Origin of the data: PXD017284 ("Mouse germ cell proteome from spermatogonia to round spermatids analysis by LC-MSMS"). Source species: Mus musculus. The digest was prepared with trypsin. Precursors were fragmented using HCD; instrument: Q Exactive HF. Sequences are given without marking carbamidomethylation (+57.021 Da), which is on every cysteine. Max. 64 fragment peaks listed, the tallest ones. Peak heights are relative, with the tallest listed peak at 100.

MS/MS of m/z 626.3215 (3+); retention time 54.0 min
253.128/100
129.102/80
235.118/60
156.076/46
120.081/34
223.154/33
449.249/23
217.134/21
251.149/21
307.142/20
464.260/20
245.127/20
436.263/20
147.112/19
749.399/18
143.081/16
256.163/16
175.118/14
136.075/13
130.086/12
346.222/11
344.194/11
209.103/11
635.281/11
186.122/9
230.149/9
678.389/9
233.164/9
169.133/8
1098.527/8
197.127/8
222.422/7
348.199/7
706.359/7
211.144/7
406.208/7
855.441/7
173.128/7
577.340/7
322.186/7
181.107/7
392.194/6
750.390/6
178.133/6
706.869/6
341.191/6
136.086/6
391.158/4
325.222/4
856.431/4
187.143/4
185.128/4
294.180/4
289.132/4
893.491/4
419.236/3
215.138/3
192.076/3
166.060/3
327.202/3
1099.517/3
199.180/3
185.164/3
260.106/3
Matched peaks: {"120.081": "immonium F", "129.102": "y1-H2O", "130.086": "y1-NH3", "147.112": "y1", "223.154": "a2", "251.149": "b2", "289.132": "y2-H2O", "307.142": "y2", "344.194": "internal PFV", "346.222": "b3-H2O", "406.208": "y3", "749.399": "y6"}
First choice: HILFTEDSGKPFVVCK (0.90)
Chemical formula: C86H133N21O24S | Monoisotopic mass: 1875.9553 Da | Error: -6.7 ppm | Explained intensity: 31% | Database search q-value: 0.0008 | Organism: Mus musculus | Neutral mass: 1875.943 Da | Residues the ladder does not order: H1-I2, L3-K10, P11-V13